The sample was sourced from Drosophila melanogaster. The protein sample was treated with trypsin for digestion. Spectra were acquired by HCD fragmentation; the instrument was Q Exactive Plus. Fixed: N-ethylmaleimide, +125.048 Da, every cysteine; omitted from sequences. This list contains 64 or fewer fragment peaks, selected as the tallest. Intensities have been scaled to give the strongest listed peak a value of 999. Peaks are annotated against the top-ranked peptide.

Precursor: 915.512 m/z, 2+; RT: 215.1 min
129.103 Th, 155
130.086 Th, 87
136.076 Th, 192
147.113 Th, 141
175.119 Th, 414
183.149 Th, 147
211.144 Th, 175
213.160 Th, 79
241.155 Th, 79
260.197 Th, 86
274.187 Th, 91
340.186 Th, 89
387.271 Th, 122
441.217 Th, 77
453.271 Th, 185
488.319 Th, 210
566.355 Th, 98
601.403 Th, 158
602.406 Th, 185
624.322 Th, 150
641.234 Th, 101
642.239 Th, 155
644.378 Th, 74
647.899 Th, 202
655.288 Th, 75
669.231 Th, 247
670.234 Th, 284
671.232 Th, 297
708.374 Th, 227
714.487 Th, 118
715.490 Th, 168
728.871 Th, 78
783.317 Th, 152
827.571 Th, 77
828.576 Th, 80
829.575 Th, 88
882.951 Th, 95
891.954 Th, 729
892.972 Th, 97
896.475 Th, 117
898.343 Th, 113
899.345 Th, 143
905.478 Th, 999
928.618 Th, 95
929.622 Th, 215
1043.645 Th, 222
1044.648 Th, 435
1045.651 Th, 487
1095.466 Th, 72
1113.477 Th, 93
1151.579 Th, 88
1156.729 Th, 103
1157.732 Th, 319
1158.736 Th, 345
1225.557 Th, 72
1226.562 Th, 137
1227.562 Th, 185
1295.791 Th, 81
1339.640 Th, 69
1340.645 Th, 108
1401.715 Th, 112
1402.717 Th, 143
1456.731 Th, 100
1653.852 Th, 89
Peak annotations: [(147.113, "y1"), (441.217, "y3"), (708.374, "y6"), (1151.579, "y10"), (211.144, "b2"), (453.271, "b4"), (566.355, "b5"), (129.103, "y1-H2O"), (130.086, "y1-NH3"), (644.378, "y6-CH4SO"), (624.322, "y11-NH3^2+"), (183.149, "a2")]
Putative IDs:
1. LPLELLENSLPGIFM[Oxidation]K, probability 90%
Mods: oxidation on M15
Calculated monoisotopic mass: 1829.0009 Da
Matched intensity: 14%
Bond coverage: 7 of 15
Taxon: Drosophila melanogaster
Neutral mass: 1829.009 Da